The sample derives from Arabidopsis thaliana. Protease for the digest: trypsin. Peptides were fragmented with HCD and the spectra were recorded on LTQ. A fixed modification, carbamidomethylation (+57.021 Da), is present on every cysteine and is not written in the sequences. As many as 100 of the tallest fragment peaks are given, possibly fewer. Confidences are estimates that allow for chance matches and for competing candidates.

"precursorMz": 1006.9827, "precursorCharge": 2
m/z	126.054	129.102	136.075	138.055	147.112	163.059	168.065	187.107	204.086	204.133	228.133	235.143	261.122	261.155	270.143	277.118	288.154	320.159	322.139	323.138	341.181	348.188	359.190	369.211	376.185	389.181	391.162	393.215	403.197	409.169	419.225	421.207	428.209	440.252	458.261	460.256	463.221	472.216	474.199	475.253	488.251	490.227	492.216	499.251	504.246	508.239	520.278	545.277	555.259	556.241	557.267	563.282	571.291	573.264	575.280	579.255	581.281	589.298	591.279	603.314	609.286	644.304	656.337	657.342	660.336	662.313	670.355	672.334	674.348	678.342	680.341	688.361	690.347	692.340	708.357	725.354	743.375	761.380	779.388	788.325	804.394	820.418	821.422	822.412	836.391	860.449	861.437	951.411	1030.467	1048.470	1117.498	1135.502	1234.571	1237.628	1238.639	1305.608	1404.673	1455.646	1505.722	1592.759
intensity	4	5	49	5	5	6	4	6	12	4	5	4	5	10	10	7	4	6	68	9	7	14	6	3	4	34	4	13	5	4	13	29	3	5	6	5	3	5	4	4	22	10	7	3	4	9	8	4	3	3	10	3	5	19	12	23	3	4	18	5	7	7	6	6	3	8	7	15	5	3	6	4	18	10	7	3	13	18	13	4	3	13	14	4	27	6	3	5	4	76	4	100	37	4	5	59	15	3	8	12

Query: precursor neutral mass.
The m/z less the proton mass (1.00728), all multiplied by 2, is 2011.951 Da.

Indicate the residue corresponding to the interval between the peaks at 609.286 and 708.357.
That is a gap of 99.071, so it matches valine (V) (residue mass 99.068).

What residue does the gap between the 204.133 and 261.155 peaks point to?
Difference 57.022, in line with glycine (G) (residue mass 57.021).

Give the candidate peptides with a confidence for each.
* TGYVSTVAVSPDGSLCASGGK: secure, 99%

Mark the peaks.
y1 +K (147.112) | y2 +G (204.133) | y3 +G (261.155) | y4 +S (348.188) | y5 +A (419.225) | y6 +C (579.255) | y7 +L (692.340) | y9 +GS (836.391) | y10 +D (951.411) | y11 +P (1048.470) | y12 +S (1135.502) | y14 +AV (1305.608) | y15 +V (1404.673) | y16 +T (1505.722) | y17 +S (1592.759) | b3 +TGY (322.139) | b4 +V (421.207) | b5 +S (508.239) | b6 +T (609.286) | b7 +V (708.357) | b8 +A (779.388) | y1-H2O (129.102) | y2-NH3 (187.107) | y11-H2O (1030.467) | y12-H2O (1117.498) | y14-H2O^2+ (644.304) | b4-H2O (403.197) | b5-H2O (490.227) | b6-H2O (591.279) | b7-H2O (690.347) | b8-H2O (761.380) | b9-H2O (860.449) | a4 (393.215) | VST-H2O internal (270.143) | VST internal (288.154) | GYV internal (320.159) | STVA internal (359.190) | Imm-Y (136.075)

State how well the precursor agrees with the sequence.
We calculate m/z 1006.9833, so the error is -0.6 ppm.